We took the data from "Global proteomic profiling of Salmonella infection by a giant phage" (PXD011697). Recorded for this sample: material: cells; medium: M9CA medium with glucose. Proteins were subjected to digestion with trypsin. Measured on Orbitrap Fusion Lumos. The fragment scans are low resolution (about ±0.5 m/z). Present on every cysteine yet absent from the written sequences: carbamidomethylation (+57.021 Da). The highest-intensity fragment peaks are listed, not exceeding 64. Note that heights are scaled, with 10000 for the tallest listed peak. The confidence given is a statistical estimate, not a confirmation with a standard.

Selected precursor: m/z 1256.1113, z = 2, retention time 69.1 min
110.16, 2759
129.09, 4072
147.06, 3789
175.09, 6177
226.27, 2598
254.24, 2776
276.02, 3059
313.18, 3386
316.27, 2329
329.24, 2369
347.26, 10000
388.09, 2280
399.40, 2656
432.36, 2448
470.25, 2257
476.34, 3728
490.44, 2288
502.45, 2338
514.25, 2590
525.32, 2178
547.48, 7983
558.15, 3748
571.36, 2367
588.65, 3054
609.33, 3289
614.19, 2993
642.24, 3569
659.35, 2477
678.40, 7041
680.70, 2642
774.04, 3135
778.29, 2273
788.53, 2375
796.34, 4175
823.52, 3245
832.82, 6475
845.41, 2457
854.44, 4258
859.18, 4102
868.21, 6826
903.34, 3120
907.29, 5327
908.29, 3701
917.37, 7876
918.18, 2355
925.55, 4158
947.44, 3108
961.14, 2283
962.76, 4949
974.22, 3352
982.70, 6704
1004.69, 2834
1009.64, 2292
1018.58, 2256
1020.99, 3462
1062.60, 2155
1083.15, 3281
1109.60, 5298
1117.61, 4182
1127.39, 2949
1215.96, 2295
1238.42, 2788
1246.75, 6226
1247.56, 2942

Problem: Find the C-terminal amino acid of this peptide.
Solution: Lysine, K.

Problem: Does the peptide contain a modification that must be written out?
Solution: Modifications to report: none.

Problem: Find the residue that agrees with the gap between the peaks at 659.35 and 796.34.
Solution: For a gap of 136.99, the match is histidine (H), with residue mass 137.06.

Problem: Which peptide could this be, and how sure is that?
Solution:
1. ENSQEAHEAIRPSDVAVMAESLK (confidence 99%)

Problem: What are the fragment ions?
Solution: 147.06 y1+; 347.26 y3+; 476.34 y4+; 547.48 y5+; 678.40 y6+; 947.44 y9+; 1062.60 y10+; 1246.75 y12+; 962.76 y18++; 659.35 b6+; 796.34 b7+; 925.55 b8+; 1109.60 b10+; 868.21 b16++; 129.09 y1-H2O+; 329.24 y3-H2O+; 226.27 b2-H2O+; 313.18 b3-H2O+; 571.36 b5-NH3+; 642.24 b6-NH3+; 778.29 b7-H2O+; 110.16 imm. H; 1247.56 y12+ M+1

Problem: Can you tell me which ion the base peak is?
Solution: m/z 347.26: y3+, the last 3 residues (SLK), charge 1+.

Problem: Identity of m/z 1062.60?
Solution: The annotation at m/z 1062.60 is y10+, which stands for the last 10 residues (DVAVMAESLK), charge 1+.

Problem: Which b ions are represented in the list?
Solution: b6, b7, b8, b10 and b16.

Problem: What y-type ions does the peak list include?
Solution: y1, y3, y4, y5, y6, y9, y10, y12 and y18.